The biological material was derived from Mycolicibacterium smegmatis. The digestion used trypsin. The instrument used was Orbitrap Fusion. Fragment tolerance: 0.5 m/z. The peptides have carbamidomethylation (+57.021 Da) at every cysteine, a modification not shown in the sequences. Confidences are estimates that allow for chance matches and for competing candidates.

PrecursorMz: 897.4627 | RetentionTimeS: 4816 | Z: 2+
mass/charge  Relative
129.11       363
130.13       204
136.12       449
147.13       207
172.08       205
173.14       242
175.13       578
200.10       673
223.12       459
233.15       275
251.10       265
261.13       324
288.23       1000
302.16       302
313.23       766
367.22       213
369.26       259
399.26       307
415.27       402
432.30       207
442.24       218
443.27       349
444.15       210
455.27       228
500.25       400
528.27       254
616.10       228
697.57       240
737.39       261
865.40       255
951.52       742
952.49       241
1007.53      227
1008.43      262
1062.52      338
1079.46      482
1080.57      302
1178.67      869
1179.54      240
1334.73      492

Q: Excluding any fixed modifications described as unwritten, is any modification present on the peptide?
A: Modifications to report: none.

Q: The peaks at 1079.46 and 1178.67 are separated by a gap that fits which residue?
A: The gap comes to 99.21. The residue that fits is valine (V), residue mass 99.07.

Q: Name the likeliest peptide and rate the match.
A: {"QALFGVVQGAQYEDLR": "99%"}

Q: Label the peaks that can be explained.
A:
175.13,y1
288.23,y2
951.52,y8
1079.46,y9
1178.67,y10
1334.73,y12
200.10,b2
313.23,b3
1062.52,y9-NH3
442.24,b4-H2O
443.27,b4-NH3
500.25,b5-NH3
697.57,b7-H2O
172.08,a2
432.30,a4
136.12,Y immonium
952.49,y8 isotope
1080.57,y9 isotope
1179.54,y10 isotope